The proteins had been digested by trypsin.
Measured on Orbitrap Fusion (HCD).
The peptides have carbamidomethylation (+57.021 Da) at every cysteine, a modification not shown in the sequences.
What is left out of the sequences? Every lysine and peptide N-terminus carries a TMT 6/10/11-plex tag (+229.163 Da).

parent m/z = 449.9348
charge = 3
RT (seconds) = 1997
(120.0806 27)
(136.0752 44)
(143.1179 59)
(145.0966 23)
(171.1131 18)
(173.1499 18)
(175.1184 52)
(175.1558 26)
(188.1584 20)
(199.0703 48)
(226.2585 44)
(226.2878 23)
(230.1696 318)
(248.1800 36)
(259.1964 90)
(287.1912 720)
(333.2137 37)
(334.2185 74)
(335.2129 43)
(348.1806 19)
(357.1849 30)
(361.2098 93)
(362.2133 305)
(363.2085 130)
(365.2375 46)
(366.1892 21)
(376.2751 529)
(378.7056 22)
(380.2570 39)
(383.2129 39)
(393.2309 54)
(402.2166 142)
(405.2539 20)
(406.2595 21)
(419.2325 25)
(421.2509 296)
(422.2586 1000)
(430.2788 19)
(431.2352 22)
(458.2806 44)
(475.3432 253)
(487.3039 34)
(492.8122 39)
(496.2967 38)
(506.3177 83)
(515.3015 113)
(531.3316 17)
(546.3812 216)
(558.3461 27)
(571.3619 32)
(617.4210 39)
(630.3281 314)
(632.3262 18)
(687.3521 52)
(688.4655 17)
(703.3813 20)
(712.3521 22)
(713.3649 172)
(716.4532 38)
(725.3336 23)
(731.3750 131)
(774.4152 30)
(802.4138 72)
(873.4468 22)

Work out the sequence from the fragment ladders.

The precursor, m/z 449.9348 with charge state 3+, has neutral mass 1346.783 Da.

From the C-terminus, the y series, with water plus one proton (19.018) as its origin:
y1 376.2751: +357.2573 = K(+229.16)
y2 475.3432: +99.0681 = V
y3 546.3812: +71.0380 = A
y4 617.4210: +71.0398 = A
Intact peptide (MH+) less the final y ion: 730.37 = an unassigned stretch

Reading from the N-terminal end, the b series starts at a proton (1.007):
b1 287.1912: +286.1839 = G with the terminal +229.16
b2 402.2166: +115.0254 = D
b3 515.3015: +113.0849 = L/I
b4 630.3281: +115.0266 = D
b5 731.3750: +101.0469 = T
b6 802.4138: +71.0388 = A
b7 873.4468: +71.0330 = A
From the final b ion to the whole peptide (MH+ minus water): 456.33 = a mass that would fit K(+229.16) + V

The match is GDLDTAAVK (calculated mass 1346.781 Da). These steps cannot tell L from I.

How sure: 99%
Assignments: 287.1912 is b1 | 376.2751 is y1 | 230.1696 is whole tag | 630.3281 is b4 | 475.3432 is y2 | 546.3812 is y3 | 713.3649 is b5-18 | 402.2166 is b2 | 731.3750 is b5 | 515.3015 is b3 | 259.1964 is a1 | 802.4138 is b6 | 143.1179 is internal-AV-28 | 617.4210 is y4 | 487.3039 is a3 | 774.4152 is a6 | 873.4468 is b7 | 703.3813 is a5 | 171.1131 is internal-AV